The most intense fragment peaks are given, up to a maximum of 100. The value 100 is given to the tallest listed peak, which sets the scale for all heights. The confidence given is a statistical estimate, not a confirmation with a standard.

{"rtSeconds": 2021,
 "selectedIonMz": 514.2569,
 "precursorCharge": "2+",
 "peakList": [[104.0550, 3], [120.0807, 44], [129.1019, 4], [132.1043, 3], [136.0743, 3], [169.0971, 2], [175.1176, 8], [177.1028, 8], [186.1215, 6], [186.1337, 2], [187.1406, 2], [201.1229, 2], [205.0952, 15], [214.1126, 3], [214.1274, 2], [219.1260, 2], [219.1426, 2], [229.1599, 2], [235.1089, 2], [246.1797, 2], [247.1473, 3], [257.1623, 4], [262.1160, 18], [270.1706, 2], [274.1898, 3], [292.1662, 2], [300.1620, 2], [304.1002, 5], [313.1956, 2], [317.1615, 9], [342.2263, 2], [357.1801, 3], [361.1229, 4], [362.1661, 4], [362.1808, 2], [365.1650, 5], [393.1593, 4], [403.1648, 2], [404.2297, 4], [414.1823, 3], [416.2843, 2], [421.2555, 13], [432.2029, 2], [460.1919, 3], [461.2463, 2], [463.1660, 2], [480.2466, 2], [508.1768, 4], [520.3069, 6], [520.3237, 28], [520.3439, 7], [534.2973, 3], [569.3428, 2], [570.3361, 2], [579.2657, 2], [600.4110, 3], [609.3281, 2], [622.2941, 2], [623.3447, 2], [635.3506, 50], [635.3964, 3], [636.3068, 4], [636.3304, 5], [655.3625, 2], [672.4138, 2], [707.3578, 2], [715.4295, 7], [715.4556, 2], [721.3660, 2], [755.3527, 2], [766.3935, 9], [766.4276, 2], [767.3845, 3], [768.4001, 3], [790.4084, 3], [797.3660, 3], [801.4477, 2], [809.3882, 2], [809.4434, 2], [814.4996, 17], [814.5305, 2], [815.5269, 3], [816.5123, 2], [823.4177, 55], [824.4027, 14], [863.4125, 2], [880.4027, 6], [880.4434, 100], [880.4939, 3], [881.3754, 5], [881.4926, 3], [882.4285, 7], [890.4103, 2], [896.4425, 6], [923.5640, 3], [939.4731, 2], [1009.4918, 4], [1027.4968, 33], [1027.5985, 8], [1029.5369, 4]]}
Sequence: FGGMDVFVR - 0.99
Modified residues: none
Share of listed intensity explained: 61%
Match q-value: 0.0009
Order not shown by the fragments: none
Assigned peaks:
imm(M) 104.0550
imm(F) 120.0807
y1 175.1176
a2 177.1028
b2 205.0952
y2-NH3 257.1623
b3 262.1160
y2 274.1898
a4 365.1650
b4 393.1593
int. GMDV 403.1648
y3-NH3 404.2297
y3 421.2555
y8-NH3 2+ 432.2029
b5 508.1768
y4 520.3237
y5 635.3506
y6 766.3935
y7 823.4177
y8-NH3 863.4125
y8 880.4434
p 1027.4968

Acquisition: Sample species: Schistosoma haematobium. The proteins had been digested by trypsin. The instrument used was TripleTOF 5600.